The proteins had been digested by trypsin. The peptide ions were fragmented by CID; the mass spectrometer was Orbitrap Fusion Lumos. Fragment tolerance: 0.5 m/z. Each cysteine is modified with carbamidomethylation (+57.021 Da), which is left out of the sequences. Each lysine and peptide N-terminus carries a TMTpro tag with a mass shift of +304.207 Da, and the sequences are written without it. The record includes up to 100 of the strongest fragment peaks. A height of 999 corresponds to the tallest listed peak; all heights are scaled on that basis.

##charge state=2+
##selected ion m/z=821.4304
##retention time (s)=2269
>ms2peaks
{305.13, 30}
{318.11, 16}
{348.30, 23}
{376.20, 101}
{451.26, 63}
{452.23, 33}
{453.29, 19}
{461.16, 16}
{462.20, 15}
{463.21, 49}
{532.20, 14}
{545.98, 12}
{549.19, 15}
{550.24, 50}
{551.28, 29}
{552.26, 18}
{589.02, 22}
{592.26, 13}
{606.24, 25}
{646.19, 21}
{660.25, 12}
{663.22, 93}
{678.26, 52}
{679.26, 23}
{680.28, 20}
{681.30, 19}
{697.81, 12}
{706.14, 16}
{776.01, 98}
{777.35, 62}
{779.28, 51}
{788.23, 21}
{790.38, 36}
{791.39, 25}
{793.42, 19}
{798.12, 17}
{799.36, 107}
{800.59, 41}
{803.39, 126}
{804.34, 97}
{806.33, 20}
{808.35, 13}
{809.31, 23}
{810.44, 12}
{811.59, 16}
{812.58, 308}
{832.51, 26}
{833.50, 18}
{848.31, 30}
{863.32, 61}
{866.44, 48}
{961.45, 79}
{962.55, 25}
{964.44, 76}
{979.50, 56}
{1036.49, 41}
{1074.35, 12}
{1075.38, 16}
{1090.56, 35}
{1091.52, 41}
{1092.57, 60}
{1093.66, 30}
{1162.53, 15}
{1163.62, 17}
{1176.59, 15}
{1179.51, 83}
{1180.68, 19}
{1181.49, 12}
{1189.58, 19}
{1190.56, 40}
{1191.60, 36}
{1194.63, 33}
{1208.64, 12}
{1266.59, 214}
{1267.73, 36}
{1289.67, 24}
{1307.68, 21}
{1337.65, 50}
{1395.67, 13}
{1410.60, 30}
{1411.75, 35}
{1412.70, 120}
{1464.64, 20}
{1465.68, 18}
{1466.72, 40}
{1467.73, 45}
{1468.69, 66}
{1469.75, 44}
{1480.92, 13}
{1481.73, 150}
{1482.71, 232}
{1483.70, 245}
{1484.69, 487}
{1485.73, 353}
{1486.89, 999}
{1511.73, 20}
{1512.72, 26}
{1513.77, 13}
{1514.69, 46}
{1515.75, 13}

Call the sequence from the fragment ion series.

Given a precursor m/z of 821.4304 and a charge of 2+, the neutral mass equals 1640.846 Da.

For the y series, read from the C-terminus and start from water plus a proton (19.018):
y 549.19: +530.17 = a gap that this step does not resolve
y 606.24: +57.05 = G
y 663.22: +56.98 = G
y 863.32: +200.10 = a gap that fits A + E, or L/I + S, or T + V (order open)
y 964.44: +101.12 = T
y 1092.57: +128.13 = Q
y 1179.51: +86.94 = S
y 1266.59: +87.08 = S
Last y ion to whole peptide (MH+): 375.26 = A with the terminal +304.21

Stepping through the b ions from the N-terminus, beginning from a proton (1.007):
b1 376.20: +375.19 = A with the terminal +304.21
b2 463.21: +87.01 = S
b3 550.24: +87.03 = S
b4 678.26: +128.02 = Q
b5 779.28: +101.02 = T
b6 866.44: +87.16 = S
b7 979.50: +113.06 = L/I
b8 1036.49: +56.99 = G
b10 1194.63: +158.14 = a gap that fits A + S, or G + T (order open)
b11 1307.68: +113.05 = L/I
b12 1467.73: +160.05 = C(+57.02)
Subtract the last b ion from the whole peptide (MH+, less water): 156.11 = R

Across the two ladders, b 1194.63 to the complement of y 549.19: 100.96 = T

Peptide match ASSQTSLGGTICR; calc. mass 1640.848 Da. Caveat: nothing in these steps tells L from I.

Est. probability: 0.99
Explained peaks: 348.30 a1, 376.20 b1, 463.21 b2, 549.19 y4, 550.24 b3, 606.24 y5, 646.19 y6-NH3, 663.22 y6, 678.26 b4, 679.26 b4 isotope, 779.28 b5, 812.58 parent-H2O^2, 848.31 b6-H2O, 863.32 y8, 866.44 b6, 961.45 b7-H2O, 964.44 y9, 979.50 b7, 1036.49 b8, 1092.57 y10, 1179.51 y11, 1180.68 y11 isotope, 1194.63 b10, 1266.59 y12, 1267.73 y12 isotope, 1289.67 b11-H2O, 1307.68 b11, 1467.73 b12